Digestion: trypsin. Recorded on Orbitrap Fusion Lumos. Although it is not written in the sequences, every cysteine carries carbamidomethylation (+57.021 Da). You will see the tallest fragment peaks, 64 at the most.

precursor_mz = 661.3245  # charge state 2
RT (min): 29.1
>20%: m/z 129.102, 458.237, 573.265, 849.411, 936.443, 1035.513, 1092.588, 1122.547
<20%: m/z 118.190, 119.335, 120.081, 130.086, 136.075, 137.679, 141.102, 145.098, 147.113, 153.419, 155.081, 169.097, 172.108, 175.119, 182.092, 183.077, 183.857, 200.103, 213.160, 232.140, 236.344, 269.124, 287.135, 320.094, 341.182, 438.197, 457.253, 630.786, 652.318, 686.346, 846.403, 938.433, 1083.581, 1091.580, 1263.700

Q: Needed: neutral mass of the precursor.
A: M = (m/z − 1.00728) × 2 = 1320.634 Da.

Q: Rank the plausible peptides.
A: QASVSYLDPQ[Deamidated]GR [98%]

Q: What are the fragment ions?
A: 458.237: y4; 936.443: y8; 1122.547: y10; 849.411: y7; 573.265: y5; 1035.513: y9; 652.318: p-H2O++; 200.103: b2; 686.346: y6; 846.403: b8-H2O; 172.108: a2; 269.124: b3-H2O; 232.140: y2; 183.077: b2-NH3; 182.092: b2-H2O; 175.119: y1; 287.135: b3; 136.075: immonium Y